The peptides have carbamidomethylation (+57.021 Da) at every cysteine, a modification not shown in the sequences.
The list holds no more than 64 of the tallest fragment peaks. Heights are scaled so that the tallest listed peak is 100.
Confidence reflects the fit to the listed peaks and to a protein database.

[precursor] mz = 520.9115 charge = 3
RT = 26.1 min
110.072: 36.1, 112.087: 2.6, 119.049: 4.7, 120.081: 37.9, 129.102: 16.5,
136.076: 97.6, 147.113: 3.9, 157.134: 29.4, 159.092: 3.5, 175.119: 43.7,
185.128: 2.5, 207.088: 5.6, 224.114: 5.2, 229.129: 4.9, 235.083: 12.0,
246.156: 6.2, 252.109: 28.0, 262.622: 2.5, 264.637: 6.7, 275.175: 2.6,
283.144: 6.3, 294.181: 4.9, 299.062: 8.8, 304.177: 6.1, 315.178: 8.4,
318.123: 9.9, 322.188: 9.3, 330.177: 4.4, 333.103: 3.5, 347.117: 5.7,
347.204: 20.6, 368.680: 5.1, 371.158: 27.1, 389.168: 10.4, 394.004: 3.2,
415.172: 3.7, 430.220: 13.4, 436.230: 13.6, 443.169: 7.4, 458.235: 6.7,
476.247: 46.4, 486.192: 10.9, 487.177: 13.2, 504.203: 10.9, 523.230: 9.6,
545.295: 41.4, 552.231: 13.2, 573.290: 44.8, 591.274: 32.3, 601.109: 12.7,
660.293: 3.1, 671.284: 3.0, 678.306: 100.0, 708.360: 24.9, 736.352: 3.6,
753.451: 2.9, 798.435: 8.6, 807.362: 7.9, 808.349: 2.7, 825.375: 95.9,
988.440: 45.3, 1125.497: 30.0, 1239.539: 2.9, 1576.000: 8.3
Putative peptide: ALHNHYFSDETAR
Reliability: confident
Runners-up: none
Molecular formula: C68H97N21O22; Calculated monoisotopic mass: 1559.7117 Da; Share of listed intensity explained: 79%; Cleavages seen: 11 of 12; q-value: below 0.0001
Peak labels: {"immonium H": 110.072, "immonium R-NH3": 112.087, "immonium F": 120.081, "immonium Y": 136.076, "a2+": 157.134, "y1+": 175.119, "b2+": 185.128, "int(HN-CO)": 224.114, "y2-NH3+": 229.129, "y2+": 246.156, "int(HN)": 252.109, "b3-H2O+": 304.177, "b3+": 322.188, "y3-NH3+": 330.177, "y3+": 347.204, "b6++": 368.680, "int(HNH)": 389.168, "int(NHY)": 415.172, "b4+": 436.230, "y4-H2O+": 458.235, "y4+": 476.247, "a5+": 545.295, "int(HNHY)": 552.231, "b5+": 573.290, "y5+": 591.274, "y6-H2O+": 660.293, "y6+": 678.306, "a6+": 708.360, "b6+": 736.352, "y7-H2O+": 807.362, "y7-NH3+": 808.349, "y7+": 825.375, "y8+": 988.440, "y9+": 1125.497, "y10+": 1239.539}

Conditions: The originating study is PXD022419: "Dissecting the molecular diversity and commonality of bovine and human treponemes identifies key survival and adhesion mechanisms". The sample: organism: Treponema phagedenis; material: cell pellet. Enzymatic digestion was performed using trypsin. These spectra were measured on Q Exactive.